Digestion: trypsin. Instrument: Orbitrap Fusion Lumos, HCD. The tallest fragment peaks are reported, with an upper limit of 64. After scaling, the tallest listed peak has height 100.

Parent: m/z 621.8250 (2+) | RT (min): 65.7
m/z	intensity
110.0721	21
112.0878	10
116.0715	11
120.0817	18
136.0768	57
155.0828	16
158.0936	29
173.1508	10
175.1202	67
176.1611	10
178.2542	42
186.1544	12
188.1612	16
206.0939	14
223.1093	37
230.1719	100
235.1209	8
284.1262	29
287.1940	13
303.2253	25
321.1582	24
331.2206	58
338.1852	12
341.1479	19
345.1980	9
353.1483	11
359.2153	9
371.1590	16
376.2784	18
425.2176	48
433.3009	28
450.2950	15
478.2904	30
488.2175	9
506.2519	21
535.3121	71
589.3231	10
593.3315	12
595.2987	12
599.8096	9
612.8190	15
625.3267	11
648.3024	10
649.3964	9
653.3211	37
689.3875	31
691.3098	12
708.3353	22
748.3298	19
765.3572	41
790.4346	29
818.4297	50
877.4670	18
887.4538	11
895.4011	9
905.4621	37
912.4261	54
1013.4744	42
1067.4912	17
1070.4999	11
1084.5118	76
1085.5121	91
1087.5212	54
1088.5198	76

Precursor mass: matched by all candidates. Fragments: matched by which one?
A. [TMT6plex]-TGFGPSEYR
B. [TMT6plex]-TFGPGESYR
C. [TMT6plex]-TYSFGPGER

B.

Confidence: firm
Assignments: 175.1202: y1 | 338.1852: y2 | 425.2176: y3 | 708.3353: y6 | 765.3572: y7 | 912.4261: y8 | 331.2206: b1 | 478.2904: b2 | 535.3121: b3 | 689.3875: b5 | 818.4297: b6 | 905.4621: b7 | 158.0936: y1-NH3 | 321.1582: y2-NH3 | 691.3098: y6-NH3 | 748.3298: y7-NH3 | 895.4011: y8-NH3 | 887.4538: b7-H2O | 303.2253: a1 | 450.2950: a2 | 790.4346: a6 | 877.4670: a7 | 612.8190: parent-H2O(2+) | 155.0828: int GP | 284.1262: int PGE | 341.1479: int GPGE | 371.1590: int PGES | 112.0878: imm. R-NH3 | 120.0817: imm. F | 136.0768: imm. Y | 230.1719: whole tag